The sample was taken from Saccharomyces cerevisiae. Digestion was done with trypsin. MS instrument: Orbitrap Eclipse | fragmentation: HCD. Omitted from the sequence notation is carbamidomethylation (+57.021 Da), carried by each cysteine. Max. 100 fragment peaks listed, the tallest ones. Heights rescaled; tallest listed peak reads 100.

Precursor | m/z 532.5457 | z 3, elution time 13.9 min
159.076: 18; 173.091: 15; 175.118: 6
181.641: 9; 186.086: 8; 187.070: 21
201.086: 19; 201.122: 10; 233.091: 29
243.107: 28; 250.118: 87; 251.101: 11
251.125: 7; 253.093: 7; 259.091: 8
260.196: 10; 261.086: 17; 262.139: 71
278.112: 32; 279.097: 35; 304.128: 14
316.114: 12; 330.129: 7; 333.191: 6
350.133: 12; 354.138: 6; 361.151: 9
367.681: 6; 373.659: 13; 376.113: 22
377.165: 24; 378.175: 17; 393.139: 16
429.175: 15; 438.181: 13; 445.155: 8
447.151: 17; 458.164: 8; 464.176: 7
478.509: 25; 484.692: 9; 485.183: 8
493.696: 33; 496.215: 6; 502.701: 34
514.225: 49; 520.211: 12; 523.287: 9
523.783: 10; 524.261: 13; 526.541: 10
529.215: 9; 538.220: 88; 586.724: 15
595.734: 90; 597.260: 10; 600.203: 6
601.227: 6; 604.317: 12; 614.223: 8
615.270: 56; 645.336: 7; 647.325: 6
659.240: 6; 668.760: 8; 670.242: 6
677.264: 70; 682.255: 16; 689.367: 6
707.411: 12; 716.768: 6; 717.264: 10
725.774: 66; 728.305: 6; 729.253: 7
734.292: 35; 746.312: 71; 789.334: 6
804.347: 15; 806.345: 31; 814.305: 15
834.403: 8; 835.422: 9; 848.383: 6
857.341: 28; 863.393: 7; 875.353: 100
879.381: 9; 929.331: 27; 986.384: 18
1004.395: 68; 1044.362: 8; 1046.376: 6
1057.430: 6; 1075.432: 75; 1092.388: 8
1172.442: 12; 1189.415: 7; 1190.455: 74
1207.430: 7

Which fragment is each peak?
[(262.139, "y2 +DK"), (377.165, "y3 +D"), (514.225, "y4 +H"), (615.270, "y5 +T"), (746.312, "y6 +M"), (373.659, "y6^2"), (875.353, "y7 +E"), (438.181, "y7^2"), (1004.395, "y8 +E"), (502.701, "y8^2"), (1075.432, "y9 +A"), (538.220, "y9^2"), (1190.455, "y10 +D"), (595.734, "y10^2"), (677.264, "y11^2 +Y"), (734.292, "y12^2 +N"), (243.107, "b3 +GAN"), (496.215, "y4-H2O"), (597.260, "y5-H2O"), (728.305, "y6-H2O"), (857.341, "y7-H2O"), (429.175, "y7-H2O^2"), (986.384, "y8-H2O"), (493.696, "y8-H2O^2"), (1057.430, "y9-H2O"), (529.215, "y9-H2O^2"), (1172.442, "y10-H2O"), (586.724, "y10-H2O^2"), (725.774, "y12-NH3^2"), (601.227, "b11-H2O^2"), (659.240, "b12-NH3^2"), (526.541, "p-H2O^3"), (159.076, "internal DA-CO"), (173.091, "internal AE-CO"), (186.086, "internal AN"), (187.070, "internal DA"), (201.086, "internal AE"), (250.118, "internal NY-CO"), (251.101, "internal YD-CO"), (253.093, "internal HD"), (259.091, "internal EE"), (278.112, "internal NY"), (279.097, "internal YD"), (316.114, "internal DAE"), (330.129, "internal AEE"), (350.133, "internal YDA"), (354.138, "internal THD"), (393.139, "internal NYD"), (445.155, "internal DAEE"), (464.176, "internal ANYD"), (485.183, "internal MTHD")]

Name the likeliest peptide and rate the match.
GANYDAEEMTHDDK
Match confidence: 99%

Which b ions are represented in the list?
b3.

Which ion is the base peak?
m/z: 875.353 | Ion: y7 | Description: the last 7 residues (EMTHDDK), charge 1+

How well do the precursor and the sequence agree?
Computed m/z 532.5475, giving -3.3 ppm error.

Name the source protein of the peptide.
High-affinity hexose transporter HXT7 (HXT7, P39004), residues 547 to 560.